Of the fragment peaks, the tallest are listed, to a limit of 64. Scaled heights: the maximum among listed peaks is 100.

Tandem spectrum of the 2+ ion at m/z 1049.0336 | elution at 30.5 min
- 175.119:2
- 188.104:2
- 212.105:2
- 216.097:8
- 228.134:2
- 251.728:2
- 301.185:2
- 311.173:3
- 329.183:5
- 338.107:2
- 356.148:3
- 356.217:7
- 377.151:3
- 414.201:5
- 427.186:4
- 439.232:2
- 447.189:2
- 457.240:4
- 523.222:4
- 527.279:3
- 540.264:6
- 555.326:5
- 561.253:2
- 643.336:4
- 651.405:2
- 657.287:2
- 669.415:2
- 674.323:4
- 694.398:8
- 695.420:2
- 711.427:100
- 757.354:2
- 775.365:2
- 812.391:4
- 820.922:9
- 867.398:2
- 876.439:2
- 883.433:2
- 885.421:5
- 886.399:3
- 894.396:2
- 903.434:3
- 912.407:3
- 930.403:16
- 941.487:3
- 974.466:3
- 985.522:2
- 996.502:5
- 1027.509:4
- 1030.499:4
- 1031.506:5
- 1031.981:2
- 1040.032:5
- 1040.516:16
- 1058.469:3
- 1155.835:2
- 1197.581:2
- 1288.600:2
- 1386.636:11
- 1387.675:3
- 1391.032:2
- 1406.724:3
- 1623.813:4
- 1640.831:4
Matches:
  NTLQPEEALSTSDPRVSPR: 0.90
PTMs: none
Precursor mass error: +1.4 ppm
Neutral mass: 2096.053 Da
Stretches of unproven order: N1-T2, P5-E7, S10-D13, P14-P18
Ion assignments:
- 711.43: y6
- 1040.52: prec-NH3++
- 1386.64: b13
- 820.92: y15++
- 694.40: y6-NH3
- 216.10: b2
- 540.26: PEEAL internal
- 1040.03: prec-H2O++
- 996.50: b9
- 329.18: b3
- 427.19: PEEA internal
- 1623.81: y15-NH3
- 643.34: y12++
- 1640.83: y15
- 457.24: b4
- 812.39: b7
- 356.15: PEE internal
- 941.49: y17++
- 311.17: b3-H2O
- 883.43: b8
- 301.19: a3
- 175.12: y1
- 188.10: a2
- 439.23: b4-H2O
- 876.44: y16-NH3++

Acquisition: Experimental condition: run type: standard. Tandem mass spectra were obtained by HCD. No biological sample was used; the peptides were synthesised.